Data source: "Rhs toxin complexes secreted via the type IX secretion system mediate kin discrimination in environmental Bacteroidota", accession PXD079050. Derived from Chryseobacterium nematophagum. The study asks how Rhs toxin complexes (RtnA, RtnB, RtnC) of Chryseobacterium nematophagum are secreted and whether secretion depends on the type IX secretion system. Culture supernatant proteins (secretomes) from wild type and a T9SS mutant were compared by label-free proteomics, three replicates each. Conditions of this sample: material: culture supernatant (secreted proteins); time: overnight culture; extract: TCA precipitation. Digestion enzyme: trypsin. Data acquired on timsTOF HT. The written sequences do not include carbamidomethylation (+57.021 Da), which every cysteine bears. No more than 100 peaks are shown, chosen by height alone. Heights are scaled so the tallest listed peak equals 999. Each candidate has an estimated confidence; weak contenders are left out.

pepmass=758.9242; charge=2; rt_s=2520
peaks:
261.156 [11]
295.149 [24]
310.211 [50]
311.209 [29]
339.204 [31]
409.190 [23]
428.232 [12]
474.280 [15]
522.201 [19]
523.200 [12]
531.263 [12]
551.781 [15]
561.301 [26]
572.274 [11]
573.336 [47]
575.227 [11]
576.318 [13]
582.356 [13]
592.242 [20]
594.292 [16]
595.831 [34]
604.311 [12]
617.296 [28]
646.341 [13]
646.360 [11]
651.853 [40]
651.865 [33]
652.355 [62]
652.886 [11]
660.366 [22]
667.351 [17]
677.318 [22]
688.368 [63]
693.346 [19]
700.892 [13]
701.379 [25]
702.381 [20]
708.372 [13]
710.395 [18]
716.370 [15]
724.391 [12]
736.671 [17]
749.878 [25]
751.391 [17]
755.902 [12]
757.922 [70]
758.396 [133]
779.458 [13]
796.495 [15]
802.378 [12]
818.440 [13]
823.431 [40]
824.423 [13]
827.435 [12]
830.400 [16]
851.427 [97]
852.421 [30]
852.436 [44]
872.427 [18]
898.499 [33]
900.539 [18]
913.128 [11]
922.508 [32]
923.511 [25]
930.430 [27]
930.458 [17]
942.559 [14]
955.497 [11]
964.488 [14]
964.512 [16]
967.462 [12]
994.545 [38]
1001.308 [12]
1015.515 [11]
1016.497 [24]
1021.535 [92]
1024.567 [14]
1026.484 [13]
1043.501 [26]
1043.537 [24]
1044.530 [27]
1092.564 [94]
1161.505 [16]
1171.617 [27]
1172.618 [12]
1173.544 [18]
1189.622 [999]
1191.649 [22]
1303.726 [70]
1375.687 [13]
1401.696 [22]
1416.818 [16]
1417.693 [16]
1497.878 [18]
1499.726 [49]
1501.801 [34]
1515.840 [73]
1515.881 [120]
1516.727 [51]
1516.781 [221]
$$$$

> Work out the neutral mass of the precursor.
1515.834 Da, which is the difference m/z − 1.00728 multiplied by 2.

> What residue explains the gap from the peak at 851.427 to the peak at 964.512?
Measured gap 113.085 versus residue mass 113.084: a match to leucine or isoleucine (L/I).

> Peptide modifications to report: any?
No, none.

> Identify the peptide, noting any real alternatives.
ITIPAGIYDGQQIK (almost certain)

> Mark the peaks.
310.21 is b3-H2O+; 339.20 is internal-IPAG; 573.34 is y5+; 617.30 is internal-PAGIYD; 651.85 is y12++; 652.36 is y12++ isotope; 688.37 is y6+; 851.43 is y7+; 852.44 is y7+ isotope; 964.51 is y8+; 1021.54 is y9+; 1092.56 is y10+; 1171.62 is y11-H2O+; 1172.62 is y11-H2O+ isotope; 1189.62 is y11+

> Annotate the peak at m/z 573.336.
The peak at m/z 573.336 is the ion y5+, which here means the last 5 residues (GQQIK), charge 1+.

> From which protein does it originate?
J domain-containing protein (D1632_07430, A0A3M7LBM2), residues 169 to 182; it is shared, with other genes numbering 1.